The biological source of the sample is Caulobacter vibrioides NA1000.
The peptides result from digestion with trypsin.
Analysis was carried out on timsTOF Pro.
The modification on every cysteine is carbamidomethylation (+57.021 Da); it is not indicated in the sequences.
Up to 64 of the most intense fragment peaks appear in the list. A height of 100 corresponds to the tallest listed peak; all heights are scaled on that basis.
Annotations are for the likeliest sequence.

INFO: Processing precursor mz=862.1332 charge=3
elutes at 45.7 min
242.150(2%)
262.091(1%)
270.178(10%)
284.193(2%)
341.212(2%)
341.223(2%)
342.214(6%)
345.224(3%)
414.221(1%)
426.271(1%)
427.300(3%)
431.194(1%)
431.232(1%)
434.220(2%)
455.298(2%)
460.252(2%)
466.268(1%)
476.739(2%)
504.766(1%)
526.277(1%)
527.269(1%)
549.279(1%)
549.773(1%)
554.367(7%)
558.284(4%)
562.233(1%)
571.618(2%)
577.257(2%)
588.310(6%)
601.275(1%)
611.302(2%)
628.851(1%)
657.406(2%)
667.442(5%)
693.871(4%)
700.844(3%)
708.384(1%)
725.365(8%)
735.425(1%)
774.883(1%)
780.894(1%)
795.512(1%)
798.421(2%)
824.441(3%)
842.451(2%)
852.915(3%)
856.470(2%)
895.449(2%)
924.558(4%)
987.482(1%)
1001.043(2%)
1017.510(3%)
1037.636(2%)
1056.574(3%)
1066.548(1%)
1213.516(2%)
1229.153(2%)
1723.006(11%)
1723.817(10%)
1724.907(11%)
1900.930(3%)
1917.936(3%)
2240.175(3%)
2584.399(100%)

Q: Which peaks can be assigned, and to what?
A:
m/z 345.22: y_3 +VAR
m/z 460.25: y_4 +D
m/z 588.31: y_5 +Q
m/z 725.37: y_6 +H
m/z 824.44: y_7 +V
m/z 558.28: y_9(2+) +QY
m/z 700.84: y_12(2+) +GLD
m/z 895.45: y_15(2+) +EIF
m/z 1917.94: y_16 +Q
m/z 342.21: b_4
m/z 455.30: b_5 +I
m/z 554.37: b_6 +V
m/z 667.44: b_7 +I
m/z 795.51: b_8 +Q
m/z 924.56: b_9 +E
m/z 1037.64: b_10 +I
m/z 735.43: b_14(2+)
m/z 2240.18: b_20
m/z 549.28: y_9-H2O(2+)
m/z 549.77: y_9-NH3(2+)
m/z 1900.93: y_16-NH3
m/z 427.30: a_5
m/z 856.47: precursor-NH3(3+)
m/z 2584.40: precursor

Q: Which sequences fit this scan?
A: KGGVIVIQEIFGLDQYVHQDVAR
How sure: near certain, 99%

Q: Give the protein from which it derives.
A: Carboxymethylenebutenolidase (CCNA_00511, A0A0H3C611), residues 28 to 50.

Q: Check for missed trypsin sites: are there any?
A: Uncut after K1; total 1.

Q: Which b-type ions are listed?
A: b4, b5, b6, b7, b8, b9, b10, b14 and b20.